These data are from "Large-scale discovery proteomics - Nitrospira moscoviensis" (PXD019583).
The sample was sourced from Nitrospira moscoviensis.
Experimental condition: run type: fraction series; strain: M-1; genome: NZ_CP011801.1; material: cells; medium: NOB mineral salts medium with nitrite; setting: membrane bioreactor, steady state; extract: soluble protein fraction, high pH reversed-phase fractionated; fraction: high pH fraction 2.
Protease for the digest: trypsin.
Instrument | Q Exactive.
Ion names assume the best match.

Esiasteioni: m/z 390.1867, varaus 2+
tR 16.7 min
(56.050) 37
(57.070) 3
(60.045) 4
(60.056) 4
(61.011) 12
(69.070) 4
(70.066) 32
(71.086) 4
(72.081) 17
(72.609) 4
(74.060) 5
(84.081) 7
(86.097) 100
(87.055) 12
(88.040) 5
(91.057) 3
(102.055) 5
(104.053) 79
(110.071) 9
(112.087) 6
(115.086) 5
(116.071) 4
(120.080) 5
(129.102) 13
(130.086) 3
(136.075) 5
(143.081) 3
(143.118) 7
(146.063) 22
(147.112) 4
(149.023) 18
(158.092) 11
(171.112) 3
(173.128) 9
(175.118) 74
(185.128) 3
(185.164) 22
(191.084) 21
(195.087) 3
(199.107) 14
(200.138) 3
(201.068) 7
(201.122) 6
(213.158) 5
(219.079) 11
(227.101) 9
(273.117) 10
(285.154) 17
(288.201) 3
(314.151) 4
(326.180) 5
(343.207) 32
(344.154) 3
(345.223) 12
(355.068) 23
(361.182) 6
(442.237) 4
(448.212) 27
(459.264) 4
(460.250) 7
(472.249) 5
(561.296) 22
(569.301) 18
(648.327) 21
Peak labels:
ion	m/z
y1+ +R	175.118
y3+ +AD	361.182
y4+ +S	448.212
y5+ +L	561.296
y6+ +S	648.327
b2+ +MS	219.079
y1-NH3+	158.092
y2-NH3+	273.117
y3-NH3+	344.154
b2-H2O+	201.068
b3-H2O+	314.151
a2+	191.084
internal-SL-CO	173.128
internal-SL	201.122
imm S	60.045
imm L/I	86.097
imm D	88.040
imm M	104.053
imm R-NH3	112.087
First choice: MSLSADR, probability 99%
Modifications: none | Calculated mass: 778.3643 Da | Precursor mass error: -7.0 ppm | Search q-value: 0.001 | Protein match: Putative membrane protein (NITMOv2_3347, A0A0K2GFV9) | Organism: Nitrospira moscoviensis | Precursor neutral mass: 778.359 Da | Order not shown by the fragments: A5-D6